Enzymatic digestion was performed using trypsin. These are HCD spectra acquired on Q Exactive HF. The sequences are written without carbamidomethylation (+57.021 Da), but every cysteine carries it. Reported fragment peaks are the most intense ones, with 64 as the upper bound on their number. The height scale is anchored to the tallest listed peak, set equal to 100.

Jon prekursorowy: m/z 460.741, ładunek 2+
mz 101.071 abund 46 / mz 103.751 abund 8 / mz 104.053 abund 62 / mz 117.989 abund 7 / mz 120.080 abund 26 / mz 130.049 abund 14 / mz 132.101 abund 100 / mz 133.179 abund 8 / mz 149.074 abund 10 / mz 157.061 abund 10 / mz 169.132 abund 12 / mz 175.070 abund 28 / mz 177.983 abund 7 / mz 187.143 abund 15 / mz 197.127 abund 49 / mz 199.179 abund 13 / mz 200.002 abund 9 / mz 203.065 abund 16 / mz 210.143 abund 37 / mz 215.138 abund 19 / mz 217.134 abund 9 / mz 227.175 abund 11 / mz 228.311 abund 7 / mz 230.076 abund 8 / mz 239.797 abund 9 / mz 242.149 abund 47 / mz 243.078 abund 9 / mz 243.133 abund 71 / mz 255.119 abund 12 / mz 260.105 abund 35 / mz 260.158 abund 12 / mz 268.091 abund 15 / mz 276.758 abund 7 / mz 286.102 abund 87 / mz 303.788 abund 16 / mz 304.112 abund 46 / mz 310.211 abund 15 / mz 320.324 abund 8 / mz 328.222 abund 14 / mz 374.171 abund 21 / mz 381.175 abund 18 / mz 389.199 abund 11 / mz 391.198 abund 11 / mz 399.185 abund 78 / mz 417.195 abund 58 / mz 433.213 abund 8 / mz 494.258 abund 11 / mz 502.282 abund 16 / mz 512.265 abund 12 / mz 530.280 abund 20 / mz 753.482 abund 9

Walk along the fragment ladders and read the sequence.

Neutral mass 919.467 Da (precursor m/z 460.741, 2+).

The y-ion series, read from the C-terminus, with a start of 19.018 (water plus a proton):
y1 132.101: +113.083 = L/I
y2 260.158: +128.057 = Q
y3 391.198: +131.040 = M
What is left from the last y ion to MH+: 529.28 = unidentified residues

Reading from the N-terminal end, the b series starts at a proton (1.007):
b2 203.065: +202.058 = a gap (could be A + M, or D + S, in either order)
b3 304.112: +101.047 = T
b4 417.195: +113.083 = L/I
b5 530.280: +113.085 = L/I
Gap from the last b ion to MH+ - H2O: 372.18 = unidentified residues

Putting the steps together: <gap 202.058>TLLMQL. This is not a full sequence. Mass does not tell L from I, so L stands for either.

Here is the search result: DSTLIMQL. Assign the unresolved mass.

Gap 202.058 -> DS (202.059)
Whole peptide: calculated 919.468 Da, measured 919.467.

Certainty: secure
Explained peaks: 101.071 -> imm. Q, 104.053 -> imm. M, 132.101 -> y1, 175.070 -> a2, 187.143 -> TL-CO internal, 197.127 -> TL-H2O internal, 199.179 -> LI-CO internal, 203.065 -> b2, 215.138 -> TL internal, 227.175 -> LI internal, 242.149 -> y2-H2O, 243.133 -> y2-NH3, 260.105 -> MQ internal, 260.158 -> y2, 286.102 -> b3-H2O, 304.112 -> b3, 310.211 -> TLI-H2O internal, 328.222 -> TLI internal, 374.171 -> y3-NH3, 389.199 -> a4, 391.198 -> y3, 399.185 -> b4-H2O, 417.195 -> b4, 502.282 -> a5, 512.265 -> b5-H2O, 530.280 -> b5